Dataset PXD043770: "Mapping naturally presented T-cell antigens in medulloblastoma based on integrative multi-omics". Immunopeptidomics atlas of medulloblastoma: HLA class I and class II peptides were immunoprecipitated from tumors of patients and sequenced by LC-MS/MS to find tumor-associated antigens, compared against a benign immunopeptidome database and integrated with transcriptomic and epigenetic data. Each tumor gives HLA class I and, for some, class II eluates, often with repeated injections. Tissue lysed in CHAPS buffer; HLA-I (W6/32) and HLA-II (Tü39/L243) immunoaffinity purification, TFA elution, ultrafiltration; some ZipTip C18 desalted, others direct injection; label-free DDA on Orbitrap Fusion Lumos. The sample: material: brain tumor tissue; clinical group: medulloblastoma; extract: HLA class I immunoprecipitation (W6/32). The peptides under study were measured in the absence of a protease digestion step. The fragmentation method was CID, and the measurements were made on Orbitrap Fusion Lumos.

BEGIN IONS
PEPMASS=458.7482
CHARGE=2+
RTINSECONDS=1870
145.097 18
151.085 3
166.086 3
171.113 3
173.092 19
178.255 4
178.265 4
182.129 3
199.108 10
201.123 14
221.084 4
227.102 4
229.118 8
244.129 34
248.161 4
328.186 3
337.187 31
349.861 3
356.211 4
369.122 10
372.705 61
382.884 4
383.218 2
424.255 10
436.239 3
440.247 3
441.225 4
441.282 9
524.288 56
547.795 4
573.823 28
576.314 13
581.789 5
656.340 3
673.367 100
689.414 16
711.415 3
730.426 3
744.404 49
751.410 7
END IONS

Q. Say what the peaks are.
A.
y1 +F 166.086
y5 576.314
y6 +P 673.367
y6^2 337.187
y7 +A 744.404
y7^2 372.705
b2 +TA 173.092
b3 +A 244.129
b8 751.410
y6-NH3 656.340
a2 145.097

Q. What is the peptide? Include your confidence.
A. TAAPPKANF (high)